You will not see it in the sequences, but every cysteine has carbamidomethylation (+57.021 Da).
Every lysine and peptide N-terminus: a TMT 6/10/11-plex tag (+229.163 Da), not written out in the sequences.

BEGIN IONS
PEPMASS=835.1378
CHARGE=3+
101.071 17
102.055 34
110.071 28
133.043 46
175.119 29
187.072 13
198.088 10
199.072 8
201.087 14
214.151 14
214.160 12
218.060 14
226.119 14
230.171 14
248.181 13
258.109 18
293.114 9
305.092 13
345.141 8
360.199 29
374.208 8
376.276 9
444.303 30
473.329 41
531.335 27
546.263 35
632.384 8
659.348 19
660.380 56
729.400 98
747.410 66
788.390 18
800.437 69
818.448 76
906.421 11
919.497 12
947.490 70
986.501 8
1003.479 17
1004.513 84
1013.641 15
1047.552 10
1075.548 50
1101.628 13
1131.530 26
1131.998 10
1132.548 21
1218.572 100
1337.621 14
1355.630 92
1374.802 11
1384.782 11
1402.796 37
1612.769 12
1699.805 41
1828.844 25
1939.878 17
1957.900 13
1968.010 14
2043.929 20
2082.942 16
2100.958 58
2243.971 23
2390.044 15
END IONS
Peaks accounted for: [(376.276, "y(1) +K"), (473.329, "y(2) +P"), (1101.628, "y(7)"), (1013.641, "b(5)"), (1402.796, "b(9)"), (1384.782, "b(9)-H2O"), (1374.802, "a(9)"), (101.071, "imm(Q)"), (230.171, "intact tag")]
Best candidate: TKPIDSSSQPQQQFPK
Certainty: 0.50
Other candidates: none found

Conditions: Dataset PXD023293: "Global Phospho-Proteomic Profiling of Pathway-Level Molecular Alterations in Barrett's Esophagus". The specimen is from Homo sapiens. Sample details: material: esophageal biopsy; multiplexed: Barrett's esophagus, paired adjacent normal and non-Barrett's control biopsies. Digestion was done with trypsin. The experiment used Q Exactive HF-X as its mass spectrometer. Fragment m/z values are singly charged equivalents where a charge could be assigned, and as recorded otherwise.